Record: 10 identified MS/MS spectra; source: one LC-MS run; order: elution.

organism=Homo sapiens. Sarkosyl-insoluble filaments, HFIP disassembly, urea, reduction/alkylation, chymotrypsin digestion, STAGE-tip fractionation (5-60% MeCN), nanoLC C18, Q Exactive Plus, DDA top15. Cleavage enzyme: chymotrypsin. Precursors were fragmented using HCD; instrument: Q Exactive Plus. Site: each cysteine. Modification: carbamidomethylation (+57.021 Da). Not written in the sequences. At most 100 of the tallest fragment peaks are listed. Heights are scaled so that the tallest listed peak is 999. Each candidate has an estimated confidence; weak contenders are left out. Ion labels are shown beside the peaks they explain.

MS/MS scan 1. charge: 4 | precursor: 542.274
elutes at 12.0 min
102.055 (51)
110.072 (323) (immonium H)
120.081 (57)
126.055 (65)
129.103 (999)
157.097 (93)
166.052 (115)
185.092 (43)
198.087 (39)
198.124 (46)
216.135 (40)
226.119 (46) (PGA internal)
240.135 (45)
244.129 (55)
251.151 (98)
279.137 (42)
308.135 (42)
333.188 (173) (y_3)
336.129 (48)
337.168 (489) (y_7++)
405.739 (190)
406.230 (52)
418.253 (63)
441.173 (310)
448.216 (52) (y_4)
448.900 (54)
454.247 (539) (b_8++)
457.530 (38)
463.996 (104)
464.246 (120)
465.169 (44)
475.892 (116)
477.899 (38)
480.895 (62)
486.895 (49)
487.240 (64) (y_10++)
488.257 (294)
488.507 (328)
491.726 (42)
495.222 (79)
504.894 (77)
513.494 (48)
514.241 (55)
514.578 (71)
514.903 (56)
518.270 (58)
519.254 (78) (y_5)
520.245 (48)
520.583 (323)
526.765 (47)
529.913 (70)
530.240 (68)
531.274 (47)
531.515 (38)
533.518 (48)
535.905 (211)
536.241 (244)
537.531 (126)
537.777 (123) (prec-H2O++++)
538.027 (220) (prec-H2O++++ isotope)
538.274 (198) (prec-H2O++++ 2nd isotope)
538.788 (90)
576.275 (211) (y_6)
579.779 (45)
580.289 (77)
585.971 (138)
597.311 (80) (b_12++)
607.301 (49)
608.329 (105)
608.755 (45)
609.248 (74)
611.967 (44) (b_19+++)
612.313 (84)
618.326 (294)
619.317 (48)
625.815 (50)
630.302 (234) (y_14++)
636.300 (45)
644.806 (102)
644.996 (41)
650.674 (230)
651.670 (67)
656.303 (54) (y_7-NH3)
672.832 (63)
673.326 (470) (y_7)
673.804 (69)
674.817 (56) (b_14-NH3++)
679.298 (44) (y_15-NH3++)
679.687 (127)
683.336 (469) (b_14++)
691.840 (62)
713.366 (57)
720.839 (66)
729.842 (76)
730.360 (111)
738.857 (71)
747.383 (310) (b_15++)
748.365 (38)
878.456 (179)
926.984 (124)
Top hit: ASHIRARDAAGSGDKPGADTGR (90%)

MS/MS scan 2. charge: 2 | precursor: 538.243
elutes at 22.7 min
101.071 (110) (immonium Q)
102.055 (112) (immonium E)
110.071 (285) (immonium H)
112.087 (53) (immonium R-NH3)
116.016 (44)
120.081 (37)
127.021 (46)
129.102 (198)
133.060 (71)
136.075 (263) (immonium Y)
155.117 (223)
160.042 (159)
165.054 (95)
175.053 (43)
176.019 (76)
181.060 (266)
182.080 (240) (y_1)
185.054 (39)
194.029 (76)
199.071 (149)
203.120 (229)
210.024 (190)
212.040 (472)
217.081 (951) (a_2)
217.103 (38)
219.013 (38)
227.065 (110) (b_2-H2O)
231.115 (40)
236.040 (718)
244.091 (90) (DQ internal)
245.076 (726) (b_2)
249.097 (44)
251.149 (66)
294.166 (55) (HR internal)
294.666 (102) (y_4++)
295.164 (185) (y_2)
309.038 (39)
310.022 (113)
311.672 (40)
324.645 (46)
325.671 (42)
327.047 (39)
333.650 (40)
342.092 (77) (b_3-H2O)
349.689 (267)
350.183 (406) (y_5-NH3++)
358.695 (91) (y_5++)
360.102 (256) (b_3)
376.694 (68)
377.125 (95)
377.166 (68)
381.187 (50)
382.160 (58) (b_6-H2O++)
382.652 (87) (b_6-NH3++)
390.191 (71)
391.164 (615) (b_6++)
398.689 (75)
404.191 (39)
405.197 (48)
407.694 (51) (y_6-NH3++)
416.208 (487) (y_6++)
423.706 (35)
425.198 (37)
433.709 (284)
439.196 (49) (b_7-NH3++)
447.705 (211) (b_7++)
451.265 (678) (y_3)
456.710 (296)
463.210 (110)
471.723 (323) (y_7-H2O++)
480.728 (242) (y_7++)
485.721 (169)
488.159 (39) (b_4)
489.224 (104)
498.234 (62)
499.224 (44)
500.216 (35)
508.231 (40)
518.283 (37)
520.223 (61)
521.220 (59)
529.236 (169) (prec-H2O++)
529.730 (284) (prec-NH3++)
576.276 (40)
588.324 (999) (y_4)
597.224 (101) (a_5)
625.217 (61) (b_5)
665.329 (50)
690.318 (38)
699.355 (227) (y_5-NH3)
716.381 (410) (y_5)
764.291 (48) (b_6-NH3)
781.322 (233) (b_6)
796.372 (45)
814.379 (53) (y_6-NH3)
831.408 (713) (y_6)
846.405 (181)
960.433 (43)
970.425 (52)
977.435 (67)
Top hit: DEDQHRLY (99%)

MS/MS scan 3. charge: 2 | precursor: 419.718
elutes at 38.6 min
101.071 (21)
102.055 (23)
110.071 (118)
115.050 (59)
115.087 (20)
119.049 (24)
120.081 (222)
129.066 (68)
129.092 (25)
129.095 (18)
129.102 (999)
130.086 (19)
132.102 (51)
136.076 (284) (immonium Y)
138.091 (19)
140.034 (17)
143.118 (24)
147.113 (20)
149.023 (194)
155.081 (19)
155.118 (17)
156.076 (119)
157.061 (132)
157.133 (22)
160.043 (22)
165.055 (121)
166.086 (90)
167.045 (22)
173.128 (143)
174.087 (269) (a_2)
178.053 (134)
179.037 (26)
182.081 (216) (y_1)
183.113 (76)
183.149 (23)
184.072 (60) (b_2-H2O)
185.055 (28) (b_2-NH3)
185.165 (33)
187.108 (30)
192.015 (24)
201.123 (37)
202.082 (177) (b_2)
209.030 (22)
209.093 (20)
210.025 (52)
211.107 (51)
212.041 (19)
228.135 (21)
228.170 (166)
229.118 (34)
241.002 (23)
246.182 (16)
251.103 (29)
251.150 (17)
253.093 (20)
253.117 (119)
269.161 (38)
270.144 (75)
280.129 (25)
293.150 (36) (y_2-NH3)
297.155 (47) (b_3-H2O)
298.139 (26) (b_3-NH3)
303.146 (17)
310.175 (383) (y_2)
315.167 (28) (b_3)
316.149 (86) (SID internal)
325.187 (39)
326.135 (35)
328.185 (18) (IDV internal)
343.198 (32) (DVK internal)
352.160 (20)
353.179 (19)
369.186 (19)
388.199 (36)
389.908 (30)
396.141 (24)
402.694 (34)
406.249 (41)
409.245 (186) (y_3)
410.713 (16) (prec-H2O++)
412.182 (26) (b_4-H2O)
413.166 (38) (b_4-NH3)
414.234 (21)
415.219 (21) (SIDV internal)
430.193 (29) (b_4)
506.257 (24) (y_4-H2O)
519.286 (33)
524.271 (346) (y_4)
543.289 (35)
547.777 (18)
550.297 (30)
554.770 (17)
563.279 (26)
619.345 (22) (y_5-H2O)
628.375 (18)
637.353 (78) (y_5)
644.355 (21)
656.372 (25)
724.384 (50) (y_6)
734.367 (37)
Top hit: NSIDVKY (99%)

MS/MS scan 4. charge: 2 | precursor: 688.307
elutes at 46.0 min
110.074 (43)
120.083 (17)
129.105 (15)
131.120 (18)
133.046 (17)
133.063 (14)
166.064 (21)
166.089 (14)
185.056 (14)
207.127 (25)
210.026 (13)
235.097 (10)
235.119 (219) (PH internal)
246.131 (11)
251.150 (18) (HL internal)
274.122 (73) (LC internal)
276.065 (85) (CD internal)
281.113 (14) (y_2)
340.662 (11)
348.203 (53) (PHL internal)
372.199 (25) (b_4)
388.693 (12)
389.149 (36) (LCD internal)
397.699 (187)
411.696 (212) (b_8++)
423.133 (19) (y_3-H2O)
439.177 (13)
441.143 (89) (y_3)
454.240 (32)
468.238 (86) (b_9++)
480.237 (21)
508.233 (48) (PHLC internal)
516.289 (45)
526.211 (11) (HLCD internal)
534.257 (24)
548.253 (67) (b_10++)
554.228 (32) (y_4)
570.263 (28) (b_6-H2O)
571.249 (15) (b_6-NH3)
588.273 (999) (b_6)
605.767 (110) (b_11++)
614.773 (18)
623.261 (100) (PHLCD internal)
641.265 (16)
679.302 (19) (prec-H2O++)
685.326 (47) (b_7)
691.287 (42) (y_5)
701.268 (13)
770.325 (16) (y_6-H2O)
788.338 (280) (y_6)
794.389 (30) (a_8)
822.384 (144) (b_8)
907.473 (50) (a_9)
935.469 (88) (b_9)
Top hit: GSARTDPHLCDF (99%)

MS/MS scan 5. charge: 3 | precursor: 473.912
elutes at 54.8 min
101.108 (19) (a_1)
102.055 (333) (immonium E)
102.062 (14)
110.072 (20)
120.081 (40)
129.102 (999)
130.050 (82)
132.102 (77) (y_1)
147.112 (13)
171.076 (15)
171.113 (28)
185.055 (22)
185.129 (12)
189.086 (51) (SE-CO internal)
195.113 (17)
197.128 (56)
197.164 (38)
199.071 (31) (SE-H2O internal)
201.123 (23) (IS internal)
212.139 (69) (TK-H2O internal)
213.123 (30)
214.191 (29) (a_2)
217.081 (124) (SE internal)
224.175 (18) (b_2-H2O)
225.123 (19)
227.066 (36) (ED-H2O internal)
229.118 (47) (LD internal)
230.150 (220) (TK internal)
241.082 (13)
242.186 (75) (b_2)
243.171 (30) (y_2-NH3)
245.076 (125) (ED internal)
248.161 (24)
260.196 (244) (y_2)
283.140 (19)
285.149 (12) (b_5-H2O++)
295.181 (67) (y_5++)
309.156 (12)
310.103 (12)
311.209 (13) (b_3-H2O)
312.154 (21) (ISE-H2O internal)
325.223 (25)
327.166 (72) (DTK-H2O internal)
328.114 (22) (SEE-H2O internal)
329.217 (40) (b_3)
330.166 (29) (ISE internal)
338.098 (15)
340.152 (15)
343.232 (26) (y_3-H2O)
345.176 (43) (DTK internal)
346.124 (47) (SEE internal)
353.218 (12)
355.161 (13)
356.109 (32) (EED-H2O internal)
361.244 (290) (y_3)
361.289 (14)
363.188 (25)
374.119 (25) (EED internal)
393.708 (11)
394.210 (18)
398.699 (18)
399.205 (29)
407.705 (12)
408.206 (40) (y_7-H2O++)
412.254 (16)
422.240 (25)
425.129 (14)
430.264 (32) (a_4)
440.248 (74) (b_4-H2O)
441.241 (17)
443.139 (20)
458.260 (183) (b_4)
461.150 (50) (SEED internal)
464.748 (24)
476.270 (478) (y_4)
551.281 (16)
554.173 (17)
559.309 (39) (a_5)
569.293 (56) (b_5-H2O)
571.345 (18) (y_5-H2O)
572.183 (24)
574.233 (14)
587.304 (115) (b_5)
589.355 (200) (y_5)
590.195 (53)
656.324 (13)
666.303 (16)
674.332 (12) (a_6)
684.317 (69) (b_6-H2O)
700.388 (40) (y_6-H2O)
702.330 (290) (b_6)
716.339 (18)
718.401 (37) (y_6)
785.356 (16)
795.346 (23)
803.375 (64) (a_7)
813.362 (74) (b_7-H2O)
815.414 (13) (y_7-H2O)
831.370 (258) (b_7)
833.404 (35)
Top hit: KISEEDELDTKL (99%)

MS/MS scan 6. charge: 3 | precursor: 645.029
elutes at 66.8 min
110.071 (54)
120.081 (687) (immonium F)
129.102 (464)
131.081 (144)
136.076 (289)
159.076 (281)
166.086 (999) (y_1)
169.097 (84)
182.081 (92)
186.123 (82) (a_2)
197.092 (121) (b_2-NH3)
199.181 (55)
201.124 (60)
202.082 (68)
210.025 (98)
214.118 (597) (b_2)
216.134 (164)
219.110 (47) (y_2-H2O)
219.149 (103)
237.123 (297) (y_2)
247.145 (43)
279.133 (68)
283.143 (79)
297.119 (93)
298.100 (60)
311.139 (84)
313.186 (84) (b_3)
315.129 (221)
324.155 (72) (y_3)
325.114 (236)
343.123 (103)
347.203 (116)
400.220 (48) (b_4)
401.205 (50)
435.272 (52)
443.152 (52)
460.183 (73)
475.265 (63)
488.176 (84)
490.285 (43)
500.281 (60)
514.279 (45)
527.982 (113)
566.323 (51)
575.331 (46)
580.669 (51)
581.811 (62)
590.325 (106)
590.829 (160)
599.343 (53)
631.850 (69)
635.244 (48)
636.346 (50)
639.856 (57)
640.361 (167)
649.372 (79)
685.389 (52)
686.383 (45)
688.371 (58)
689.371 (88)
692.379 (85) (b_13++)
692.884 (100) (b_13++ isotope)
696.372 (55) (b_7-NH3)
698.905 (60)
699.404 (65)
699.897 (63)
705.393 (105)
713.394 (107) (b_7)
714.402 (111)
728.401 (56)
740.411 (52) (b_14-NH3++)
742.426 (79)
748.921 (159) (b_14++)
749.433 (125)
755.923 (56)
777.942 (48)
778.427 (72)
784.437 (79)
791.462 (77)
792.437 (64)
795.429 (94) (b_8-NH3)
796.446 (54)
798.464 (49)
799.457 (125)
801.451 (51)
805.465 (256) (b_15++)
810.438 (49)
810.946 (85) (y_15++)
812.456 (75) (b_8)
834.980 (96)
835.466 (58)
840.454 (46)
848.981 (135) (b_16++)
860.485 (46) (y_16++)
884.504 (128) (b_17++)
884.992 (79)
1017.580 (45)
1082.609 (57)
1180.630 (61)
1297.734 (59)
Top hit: VNVSKGQVAKKEDLISAF (99%)

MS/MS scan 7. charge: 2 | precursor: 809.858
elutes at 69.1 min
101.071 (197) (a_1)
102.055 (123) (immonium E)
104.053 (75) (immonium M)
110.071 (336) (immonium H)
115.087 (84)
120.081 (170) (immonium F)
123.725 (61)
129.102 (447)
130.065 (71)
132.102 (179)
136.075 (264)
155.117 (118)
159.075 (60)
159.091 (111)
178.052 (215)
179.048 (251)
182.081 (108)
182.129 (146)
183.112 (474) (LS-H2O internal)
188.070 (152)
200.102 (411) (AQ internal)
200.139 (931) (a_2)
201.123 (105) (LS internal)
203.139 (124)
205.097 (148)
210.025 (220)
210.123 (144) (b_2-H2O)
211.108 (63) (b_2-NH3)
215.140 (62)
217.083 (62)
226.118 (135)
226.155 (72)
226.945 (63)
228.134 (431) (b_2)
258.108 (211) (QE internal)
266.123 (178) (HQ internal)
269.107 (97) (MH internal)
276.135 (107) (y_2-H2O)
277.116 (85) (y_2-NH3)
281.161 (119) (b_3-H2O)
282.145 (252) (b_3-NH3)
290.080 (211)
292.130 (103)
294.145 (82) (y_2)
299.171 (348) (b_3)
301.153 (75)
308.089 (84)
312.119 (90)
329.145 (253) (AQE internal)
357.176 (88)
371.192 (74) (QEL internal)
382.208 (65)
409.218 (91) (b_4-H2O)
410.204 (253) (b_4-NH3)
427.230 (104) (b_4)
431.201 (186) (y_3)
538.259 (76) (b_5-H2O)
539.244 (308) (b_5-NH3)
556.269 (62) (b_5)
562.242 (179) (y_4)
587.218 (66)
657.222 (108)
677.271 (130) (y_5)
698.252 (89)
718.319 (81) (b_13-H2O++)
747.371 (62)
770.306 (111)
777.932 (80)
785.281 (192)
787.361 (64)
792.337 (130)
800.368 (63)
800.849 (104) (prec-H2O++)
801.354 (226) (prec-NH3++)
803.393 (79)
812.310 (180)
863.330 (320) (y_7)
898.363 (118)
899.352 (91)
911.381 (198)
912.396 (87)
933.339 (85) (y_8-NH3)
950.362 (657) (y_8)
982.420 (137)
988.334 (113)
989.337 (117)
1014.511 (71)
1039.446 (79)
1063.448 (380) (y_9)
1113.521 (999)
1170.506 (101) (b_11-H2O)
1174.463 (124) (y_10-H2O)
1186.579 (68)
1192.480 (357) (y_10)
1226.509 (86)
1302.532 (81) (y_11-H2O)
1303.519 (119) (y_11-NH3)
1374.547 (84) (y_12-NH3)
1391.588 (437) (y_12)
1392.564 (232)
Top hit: QVAQELSGEDMHQF (99%)

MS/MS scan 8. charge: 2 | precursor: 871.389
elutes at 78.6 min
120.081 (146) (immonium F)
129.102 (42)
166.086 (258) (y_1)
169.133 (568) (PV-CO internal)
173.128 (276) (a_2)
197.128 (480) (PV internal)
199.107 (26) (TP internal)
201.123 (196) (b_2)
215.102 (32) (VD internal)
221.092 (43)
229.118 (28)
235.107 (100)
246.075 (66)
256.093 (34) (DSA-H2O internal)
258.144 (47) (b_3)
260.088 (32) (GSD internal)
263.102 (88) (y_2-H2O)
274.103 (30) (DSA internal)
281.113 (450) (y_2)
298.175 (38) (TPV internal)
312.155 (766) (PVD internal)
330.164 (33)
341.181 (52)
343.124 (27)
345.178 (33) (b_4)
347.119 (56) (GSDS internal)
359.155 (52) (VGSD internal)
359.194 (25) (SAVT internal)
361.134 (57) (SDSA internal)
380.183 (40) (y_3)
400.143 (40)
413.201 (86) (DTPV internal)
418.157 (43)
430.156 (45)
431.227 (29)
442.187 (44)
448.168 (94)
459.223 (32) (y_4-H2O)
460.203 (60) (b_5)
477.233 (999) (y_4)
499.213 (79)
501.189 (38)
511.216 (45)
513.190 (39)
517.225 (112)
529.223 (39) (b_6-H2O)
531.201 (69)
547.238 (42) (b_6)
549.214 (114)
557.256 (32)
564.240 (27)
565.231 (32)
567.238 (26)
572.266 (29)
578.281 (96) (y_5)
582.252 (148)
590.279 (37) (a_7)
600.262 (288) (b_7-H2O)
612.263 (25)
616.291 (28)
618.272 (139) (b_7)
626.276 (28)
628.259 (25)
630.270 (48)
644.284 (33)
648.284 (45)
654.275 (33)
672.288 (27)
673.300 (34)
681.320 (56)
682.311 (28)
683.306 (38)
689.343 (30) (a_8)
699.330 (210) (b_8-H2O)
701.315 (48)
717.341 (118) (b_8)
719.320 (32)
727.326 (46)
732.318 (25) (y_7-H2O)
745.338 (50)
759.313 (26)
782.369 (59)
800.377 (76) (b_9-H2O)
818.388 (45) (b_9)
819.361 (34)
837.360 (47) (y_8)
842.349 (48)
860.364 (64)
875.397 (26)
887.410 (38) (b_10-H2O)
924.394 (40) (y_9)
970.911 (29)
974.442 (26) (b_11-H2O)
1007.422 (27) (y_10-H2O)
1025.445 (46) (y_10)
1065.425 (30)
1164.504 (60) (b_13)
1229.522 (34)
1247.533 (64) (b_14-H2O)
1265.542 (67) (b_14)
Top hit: TVGSDSAVTSSGDTPVDF (99%)

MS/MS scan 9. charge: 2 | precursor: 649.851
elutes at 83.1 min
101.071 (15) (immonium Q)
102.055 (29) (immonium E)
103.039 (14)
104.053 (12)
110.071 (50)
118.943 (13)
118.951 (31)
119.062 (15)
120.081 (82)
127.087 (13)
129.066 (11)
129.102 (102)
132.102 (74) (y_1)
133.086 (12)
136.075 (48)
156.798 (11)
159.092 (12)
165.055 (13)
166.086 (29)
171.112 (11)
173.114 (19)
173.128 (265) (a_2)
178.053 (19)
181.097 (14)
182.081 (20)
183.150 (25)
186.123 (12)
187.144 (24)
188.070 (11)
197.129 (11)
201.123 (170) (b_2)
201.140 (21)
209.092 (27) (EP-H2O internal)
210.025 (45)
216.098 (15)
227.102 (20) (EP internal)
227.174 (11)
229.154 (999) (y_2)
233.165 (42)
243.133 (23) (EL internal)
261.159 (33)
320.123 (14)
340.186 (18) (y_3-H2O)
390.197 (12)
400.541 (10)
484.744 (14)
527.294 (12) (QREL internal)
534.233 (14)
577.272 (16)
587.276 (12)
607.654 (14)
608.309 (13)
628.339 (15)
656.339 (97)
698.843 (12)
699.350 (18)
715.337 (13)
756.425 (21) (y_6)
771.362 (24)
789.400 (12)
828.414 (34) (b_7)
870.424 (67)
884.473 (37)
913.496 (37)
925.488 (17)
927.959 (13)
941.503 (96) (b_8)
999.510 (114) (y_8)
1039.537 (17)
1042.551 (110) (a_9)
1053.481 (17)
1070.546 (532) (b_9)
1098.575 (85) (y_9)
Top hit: SLVDQRELEPL (99%)

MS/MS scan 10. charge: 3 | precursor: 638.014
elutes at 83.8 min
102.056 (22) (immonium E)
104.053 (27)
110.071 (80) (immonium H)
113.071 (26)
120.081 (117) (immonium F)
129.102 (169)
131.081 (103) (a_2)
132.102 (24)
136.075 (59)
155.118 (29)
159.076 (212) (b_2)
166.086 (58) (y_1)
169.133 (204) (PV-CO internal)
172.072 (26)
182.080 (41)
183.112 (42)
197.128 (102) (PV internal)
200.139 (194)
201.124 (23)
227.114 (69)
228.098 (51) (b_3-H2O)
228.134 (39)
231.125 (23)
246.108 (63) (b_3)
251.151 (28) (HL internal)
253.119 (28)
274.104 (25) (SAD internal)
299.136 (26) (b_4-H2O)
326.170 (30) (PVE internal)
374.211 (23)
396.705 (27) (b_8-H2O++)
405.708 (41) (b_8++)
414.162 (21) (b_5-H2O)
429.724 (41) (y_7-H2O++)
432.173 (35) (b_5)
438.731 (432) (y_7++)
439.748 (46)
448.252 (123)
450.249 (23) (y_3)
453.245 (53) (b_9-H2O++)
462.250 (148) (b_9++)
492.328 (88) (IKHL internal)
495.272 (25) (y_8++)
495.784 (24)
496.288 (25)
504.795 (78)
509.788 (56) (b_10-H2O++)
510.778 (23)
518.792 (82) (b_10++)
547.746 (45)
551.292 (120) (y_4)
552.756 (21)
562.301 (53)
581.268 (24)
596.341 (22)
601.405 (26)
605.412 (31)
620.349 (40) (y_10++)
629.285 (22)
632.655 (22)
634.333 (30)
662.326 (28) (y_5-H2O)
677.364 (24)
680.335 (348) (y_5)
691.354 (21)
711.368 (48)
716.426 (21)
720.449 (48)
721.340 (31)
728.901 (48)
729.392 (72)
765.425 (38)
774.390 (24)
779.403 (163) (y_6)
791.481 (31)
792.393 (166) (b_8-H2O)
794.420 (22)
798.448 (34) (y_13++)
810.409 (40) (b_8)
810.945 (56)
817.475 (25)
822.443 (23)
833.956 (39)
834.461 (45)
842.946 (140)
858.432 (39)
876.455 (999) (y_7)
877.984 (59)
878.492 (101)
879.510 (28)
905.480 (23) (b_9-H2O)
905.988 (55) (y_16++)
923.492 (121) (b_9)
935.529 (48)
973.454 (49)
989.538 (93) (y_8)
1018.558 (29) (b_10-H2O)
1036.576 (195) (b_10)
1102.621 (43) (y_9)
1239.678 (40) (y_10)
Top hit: TGSADIKHLLPVETQRF (99%)